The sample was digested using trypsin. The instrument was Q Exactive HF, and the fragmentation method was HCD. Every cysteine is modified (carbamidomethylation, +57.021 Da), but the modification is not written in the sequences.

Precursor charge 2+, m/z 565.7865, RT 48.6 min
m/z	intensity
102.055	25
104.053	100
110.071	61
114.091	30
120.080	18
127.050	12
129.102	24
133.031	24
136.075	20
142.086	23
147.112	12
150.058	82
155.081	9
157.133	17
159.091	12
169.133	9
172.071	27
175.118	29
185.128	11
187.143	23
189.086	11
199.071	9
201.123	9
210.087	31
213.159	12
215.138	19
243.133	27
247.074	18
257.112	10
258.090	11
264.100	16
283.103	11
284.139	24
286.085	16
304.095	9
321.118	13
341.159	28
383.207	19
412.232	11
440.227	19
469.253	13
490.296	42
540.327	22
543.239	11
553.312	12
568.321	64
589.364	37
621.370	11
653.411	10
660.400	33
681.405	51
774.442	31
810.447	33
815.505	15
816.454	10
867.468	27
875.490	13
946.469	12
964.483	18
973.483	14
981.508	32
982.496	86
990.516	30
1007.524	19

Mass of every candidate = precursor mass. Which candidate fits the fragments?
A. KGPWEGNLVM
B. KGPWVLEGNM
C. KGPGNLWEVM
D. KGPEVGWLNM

Chosen: B (KGPWVLEGNM). Matched fragment ions of the b and y series: 3 for A, 9 for B, 2 for C and 4 for D.

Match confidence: almost certain
Fragment matches: {"y(1)": 150.058, "y(2)": 264.100, "y(3)": 321.118, "b(4)": 469.253, "b(5)": 568.321, "b(6)": 681.405, "b(7)": 810.447, "b(8)": 867.468, "b(9)": 981.508, "y(2)-NH3": 247.074, "y(3)-NH3": 304.095, "b(9)-NH3": 964.483, "a(5)": 540.327, "a(6)": 653.411, "GPW internal": 341.159, "PWV internal": 383.207, "GPWV internal": 440.227, "immonium E": 102.055, "immonium M": 104.053, "immonium W": 159.091}